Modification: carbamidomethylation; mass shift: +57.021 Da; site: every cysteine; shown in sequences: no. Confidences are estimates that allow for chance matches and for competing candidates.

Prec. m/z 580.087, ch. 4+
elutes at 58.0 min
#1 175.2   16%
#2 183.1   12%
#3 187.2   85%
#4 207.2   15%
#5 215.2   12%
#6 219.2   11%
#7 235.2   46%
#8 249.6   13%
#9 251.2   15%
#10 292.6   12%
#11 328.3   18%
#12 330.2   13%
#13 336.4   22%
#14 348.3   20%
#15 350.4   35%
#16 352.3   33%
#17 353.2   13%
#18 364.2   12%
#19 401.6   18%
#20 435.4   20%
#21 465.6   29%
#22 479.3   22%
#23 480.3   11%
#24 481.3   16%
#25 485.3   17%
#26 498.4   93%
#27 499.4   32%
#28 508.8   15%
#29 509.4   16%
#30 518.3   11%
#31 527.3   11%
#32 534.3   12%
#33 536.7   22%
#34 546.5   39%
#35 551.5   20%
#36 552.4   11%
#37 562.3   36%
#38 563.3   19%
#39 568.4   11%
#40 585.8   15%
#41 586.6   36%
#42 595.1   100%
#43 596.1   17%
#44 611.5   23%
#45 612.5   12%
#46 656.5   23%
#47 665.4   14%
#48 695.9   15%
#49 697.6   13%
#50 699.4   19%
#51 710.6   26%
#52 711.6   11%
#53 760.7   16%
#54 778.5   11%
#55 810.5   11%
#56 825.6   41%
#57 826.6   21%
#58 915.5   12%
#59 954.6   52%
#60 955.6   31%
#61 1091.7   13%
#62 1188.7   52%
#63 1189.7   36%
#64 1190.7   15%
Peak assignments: 175.2 [y1]; 498.4 [y4]; 611.5 [y5]; 710.6 [y6]; 825.6 [y7]; 954.6 [y8]; 1091.7 [y9]; 546.5 [y9++]; 1188.7 [y10]; 595.1 [y10++]; 760.7 [y13++]; 215.2 [b2]; 352.3 [b3]; 562.3 [b5]; 699.4 [b6]; 350.4 [b6++]; 435.4 [b8++]; 508.8 [b9++]; 481.3 [y4-NH3]; 187.2 [a2]; 499.4 [y4 M+1]; 612.5 [y5 M+1]; 711.6 [y6 M+1]; 826.6 [y7 M+1]; 955.6 [y8 M+1]; 1189.7 [y10 M+1]
Rank 1: TLHPLHVAFIPHEDVLPILR (confidence 99%)
Modifications: none
Elemental formula: C110H173N29O26
Backbone bonds with an ion: 15 of 19
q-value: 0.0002
From protein: Aldehyde dehydrogenase domain-containing protein (Tb08.6H23.40, Q57U66)
Position in protein: 403-422
Residues whose order the peaks leave open: T1-L2, P4-L5, P17-L19

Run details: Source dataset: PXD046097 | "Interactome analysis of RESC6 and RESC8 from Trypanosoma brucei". The sample analysed here came from Trypanosoma brucei. Experimental condition: strain: procyclic form 29-13; material: mitochondrial extract; extract: streptavidin pulldown of biotinylated proteins; genotype: RESC6-TurboID, RESC14 RNAi. The peptides result from digestion with trypsin. The spectra come from Orbitrap Fusion Lumos, and fragmentation was by HCD. Low-resolution MS/MS; allow 0.5 m/z on fragment masses.